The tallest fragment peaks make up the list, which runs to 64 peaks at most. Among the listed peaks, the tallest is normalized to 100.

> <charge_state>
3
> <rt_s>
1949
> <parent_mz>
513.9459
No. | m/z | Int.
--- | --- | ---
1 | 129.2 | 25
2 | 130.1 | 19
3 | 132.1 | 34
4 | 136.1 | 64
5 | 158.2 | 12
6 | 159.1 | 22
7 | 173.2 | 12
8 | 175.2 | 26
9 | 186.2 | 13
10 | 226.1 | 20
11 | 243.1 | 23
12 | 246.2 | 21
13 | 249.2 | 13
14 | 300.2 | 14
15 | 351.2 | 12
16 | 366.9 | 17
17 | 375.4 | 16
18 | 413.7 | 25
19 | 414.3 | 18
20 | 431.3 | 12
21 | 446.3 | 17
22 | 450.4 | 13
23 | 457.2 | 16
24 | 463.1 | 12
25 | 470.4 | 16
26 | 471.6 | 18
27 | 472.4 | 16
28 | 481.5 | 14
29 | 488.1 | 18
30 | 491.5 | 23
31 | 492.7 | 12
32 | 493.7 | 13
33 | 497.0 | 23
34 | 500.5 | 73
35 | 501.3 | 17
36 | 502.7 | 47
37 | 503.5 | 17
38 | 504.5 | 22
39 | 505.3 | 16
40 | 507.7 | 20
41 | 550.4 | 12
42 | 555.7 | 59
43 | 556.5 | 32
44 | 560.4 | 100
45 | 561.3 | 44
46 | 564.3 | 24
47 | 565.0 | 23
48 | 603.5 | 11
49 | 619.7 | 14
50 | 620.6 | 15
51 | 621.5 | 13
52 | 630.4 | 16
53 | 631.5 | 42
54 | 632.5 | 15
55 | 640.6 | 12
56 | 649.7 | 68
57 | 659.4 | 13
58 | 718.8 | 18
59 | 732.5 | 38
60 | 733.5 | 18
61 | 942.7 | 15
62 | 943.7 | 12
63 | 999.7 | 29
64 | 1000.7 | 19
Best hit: NQGLQGPLTAEQKR
How sure: almost certain
PTMs: none
Formula: C64H110N22O22
Explained intensity: 45%
Backbone bonds with an ion: 10 of 13
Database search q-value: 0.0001
Protein match: Pre-mRNA-splicing factor CWC25 homolog (CWC25, Q9NXE8)
Residues: 237-250
Residues whose order the peaks leave open: N1-Q2, P7-L8, Q12-K13
Peak labels: 175.2 = y1 | 431.3 = y3 | 560.4 = y4 | 631.5 = y5 | 732.5 = y6 | 366.9 = y6^2 | 942.7 = y8 | 999.7 = y9 | 500.5 = y9^2 | 564.3 = y10^2 | 649.7 = y12^2 | 243.1 = b2 | 300.2 = b3 | 555.7 = b11^2 | 158.2 = y1-NH3 | 226.1 = b2-NH3 | 446.3 = b9-H2O^2 | 561.3 = y4 M+1 | 632.5 = y5 M+1 | 733.5 = y6 M+1 | 1000.7 = y9 M+1

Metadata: Digestion: trypsin. Measured on Orbitrap Fusion (HCD). Fragments were measured at unit resolution, so match them within 0.5 m/z.